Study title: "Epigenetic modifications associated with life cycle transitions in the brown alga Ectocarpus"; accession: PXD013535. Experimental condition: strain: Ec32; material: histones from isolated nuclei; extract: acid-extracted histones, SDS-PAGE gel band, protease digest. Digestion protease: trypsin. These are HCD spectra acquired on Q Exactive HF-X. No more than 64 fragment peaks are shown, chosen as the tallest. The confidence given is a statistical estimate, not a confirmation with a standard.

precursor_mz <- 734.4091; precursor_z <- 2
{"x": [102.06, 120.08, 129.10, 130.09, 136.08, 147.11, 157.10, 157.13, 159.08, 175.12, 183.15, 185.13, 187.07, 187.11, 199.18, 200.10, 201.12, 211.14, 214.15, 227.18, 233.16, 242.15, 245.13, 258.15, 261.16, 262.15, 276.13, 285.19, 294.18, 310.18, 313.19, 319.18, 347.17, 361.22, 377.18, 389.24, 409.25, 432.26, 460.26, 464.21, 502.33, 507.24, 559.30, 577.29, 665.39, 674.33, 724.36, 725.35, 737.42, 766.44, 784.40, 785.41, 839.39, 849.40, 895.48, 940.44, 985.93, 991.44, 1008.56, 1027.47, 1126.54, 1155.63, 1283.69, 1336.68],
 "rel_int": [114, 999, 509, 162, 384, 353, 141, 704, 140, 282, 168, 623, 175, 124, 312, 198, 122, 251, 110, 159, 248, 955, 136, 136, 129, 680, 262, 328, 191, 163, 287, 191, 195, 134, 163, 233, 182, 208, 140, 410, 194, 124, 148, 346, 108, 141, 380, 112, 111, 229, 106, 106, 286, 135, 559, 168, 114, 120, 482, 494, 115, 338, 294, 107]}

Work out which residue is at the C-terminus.
It is lysine (K).

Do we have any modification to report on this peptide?
No modification to report.

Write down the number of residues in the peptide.
Peptide length = 13 residues.

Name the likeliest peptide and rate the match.
LAGAFIETYLLEK
Match probability: 99%

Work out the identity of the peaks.
147.11 [y1] | 389.24 [y3] | 502.33 [y4] | 665.39 [y5] | 766.44 [y6] | 895.48 [y7] | 1008.56 [y8] | 1155.63 [y9] | 1283.69 [y11] | 185.13 [b2] | 242.15 [b3] | 313.19 [b4] | 460.26 [b5] | 129.10 [y1-H2O] | 130.09 [y1-NH3] | 258.15 [y2-H2O] | 785.41 [b8-H2O] | 157.13 [a2] | 214.15 [a3] | 285.19 [a4] | 432.26 [a5] | 199.18 [internal LL-CO] | 200.10 [internal AGA] | 227.18 [internal LL] | 233.16 [internal FI-CO] | 261.16 [internal FI] | 347.17 [internal AGAF] | 507.24 [internal IETY] | 102.06 [imm. E] | 120.08 [imm. F] | 136.08 [imm. Y]

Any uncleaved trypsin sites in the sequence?
No missed sites.

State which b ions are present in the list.
b2, b3, b4 and b5.